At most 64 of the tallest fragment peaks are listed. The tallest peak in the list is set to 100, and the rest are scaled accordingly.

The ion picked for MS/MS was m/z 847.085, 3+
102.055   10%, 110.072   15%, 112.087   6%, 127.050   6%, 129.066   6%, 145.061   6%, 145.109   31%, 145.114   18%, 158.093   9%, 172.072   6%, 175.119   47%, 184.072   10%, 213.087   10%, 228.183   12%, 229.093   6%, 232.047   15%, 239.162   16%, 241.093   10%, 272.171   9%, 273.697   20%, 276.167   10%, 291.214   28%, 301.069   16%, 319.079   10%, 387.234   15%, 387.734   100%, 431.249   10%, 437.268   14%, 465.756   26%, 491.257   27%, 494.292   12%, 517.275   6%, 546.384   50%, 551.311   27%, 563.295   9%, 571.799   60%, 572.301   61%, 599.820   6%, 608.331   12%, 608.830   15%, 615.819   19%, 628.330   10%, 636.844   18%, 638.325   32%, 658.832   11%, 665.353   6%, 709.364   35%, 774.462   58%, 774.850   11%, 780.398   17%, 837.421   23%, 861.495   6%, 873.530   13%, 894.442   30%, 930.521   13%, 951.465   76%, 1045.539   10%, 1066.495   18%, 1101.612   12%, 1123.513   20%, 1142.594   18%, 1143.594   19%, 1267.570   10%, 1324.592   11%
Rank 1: [+144.1021]-IEK[+144.1021]DVGGNNGGSGN[+0.9840]GGGAAFSQTR
Probability: 99%
Modifications: an iTRAQ 4-plex tag on the N-terminus, an iTRAQ 4-plex tag on K3 and deamidation on N14
Formula: C98[13C]6H167N33[15N]2O39
Explained intensity: 60%
Cleavages seen: 19 of 23
Protein's organism: Mus musculus
Observed mass: 2538.233 Da
Stretches of unproven order: I1-E2, K3-D4, S21-Q22
Fragment ions: 175.12 = y1 | 276.17 = y2 | 491.26 = y4 | 638.33 = y5 | 709.36 = y6 | 780.40 = y7 | 837.42 = y8 | 894.44 = y9 | 951.47 = y10 | 1066.50 = y11 | 1123.51 = y12 | 1267.57 = y14 | 1324.59 = y15 | 387.23 = b2 | 774.46 = b4 | 387.73 = b4++ | 873.53 = b5 | 437.27 = b5++ | 494.29 = b7++ | 1101.61 = b8 | 551.31 = b8++ | 608.33 = b9++ | 636.84 = b10++ | 665.35 = b11++ | 158.09 = y1-NH3 | 599.82 = b9-NH3++ | 628.33 = b10-NH3++ | 127.05 = int GS-H2O | 129.07 = int GA | 145.06 = int GS | 172.07 = int GN | 229.09 = int NN | 517.28 = int EK[+144.1021]D | 102.06 = immonium E | 112.09 = immonium R-NH3 | 145.11 = whole tag | 608.83 = b9++ 13C

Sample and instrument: Source organism: Mus musculus. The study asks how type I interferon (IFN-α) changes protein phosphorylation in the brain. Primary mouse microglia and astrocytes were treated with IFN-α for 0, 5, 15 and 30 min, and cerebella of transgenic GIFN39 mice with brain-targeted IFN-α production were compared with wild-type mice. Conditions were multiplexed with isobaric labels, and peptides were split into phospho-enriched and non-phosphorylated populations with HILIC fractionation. Sample conditions: material: primary astrocytes; extract: singly phosphorylated peptides; fraction: 2. The digesting enzyme was trypsin. The spectra were recorded on Q Exactive.